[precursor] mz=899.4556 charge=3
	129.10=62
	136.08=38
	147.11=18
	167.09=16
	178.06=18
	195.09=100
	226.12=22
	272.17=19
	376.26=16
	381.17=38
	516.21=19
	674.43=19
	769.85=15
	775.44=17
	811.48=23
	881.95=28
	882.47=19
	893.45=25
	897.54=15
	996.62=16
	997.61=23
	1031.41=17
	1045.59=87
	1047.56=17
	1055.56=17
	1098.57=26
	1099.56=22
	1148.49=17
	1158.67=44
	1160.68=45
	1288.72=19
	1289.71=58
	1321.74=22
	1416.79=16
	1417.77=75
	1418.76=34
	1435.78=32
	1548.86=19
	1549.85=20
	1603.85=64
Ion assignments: 129.10 (y(1)-H2O), 136.08 (imm Y), 147.11 (y(1)), 376.26 (y(3)), 516.21 (b(9)-H2O²⁺), 674.43 (y(6)), 769.85 (b(13)²⁺), 811.48 (y(7)), 893.45 (precursor-H2O³⁺), 1031.41 (b(9)-H2O), 1045.59 (y(9)), 1098.57 (y(19)²⁺), 1148.49 (b(10)), 1158.67 (y(10)), 1321.74 (y(11)), 1417.77 (y(12)-H2O), 1418.76 (y(12)-NH3), 1435.78 (y(12)), 1548.86 (y(13)), 1549.85 (y(13) M+1)
Ranked matches:
  EENKSDMNTVLNYIFSHAQVTKK [good, 90%]
Calculated monoisotopic mass: 2695.3276 Da
Precursor mass error: +6.5 ppm
Share of listed intensity explained: 52%
Bonds covered: 10 of 22
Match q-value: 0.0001
Precursor neutral mass: 2695.345 Da

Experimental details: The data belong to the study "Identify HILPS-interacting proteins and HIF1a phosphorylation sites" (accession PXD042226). Species of origin: Homo sapiens. Experimental condition: material: RNA pull-down eluate; treatment: bait: biotinylated sense HILPS RNA. Digestion: trypsin. Acquired on Q Exactive with HCD.